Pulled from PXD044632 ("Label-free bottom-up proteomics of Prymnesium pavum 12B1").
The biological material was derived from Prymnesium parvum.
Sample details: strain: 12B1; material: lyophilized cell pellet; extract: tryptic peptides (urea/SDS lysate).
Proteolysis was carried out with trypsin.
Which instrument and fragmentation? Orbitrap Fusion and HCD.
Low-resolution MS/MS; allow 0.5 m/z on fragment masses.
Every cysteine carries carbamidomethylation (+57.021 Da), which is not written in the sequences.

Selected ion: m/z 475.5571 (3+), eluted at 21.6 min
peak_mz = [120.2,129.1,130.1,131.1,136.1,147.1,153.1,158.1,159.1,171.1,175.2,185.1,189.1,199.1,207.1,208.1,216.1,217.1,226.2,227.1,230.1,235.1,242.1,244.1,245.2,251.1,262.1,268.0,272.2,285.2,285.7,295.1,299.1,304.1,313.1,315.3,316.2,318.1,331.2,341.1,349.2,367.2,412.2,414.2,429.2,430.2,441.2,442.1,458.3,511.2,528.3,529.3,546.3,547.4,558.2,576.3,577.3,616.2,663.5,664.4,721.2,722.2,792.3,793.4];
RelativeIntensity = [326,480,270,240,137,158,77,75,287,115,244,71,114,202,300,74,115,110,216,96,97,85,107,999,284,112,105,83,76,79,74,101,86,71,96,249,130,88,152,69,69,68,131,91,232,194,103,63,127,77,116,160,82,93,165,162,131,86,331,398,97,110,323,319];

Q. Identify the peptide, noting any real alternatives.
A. SKDNTSESFNAPK
Probability: 99%

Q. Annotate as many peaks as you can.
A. 120.2: immonium F, 129.1: y1-18, 147.1: y1, 158.1: y3^2, 199.1: b2-17, 216.1: b2, 226.2: y2-18, 244.1: y2, 313.1: b3-18, 315.3: y3, 331.2: b3, 412.2: y4-17, 429.2: y4, 529.3: b5-17, 546.3: b5, 576.3: y5, 663.5: y6, 792.3: y7

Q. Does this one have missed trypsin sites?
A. Uncut after K2; total 1.

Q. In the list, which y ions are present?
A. y1, y2, y3, y4, y5, y6 and y7.

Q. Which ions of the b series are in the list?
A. b2, b3 and b5.

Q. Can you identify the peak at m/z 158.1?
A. The peak at m/z 158.1 is y3^2: the last 3 residues (APK), charge 2+.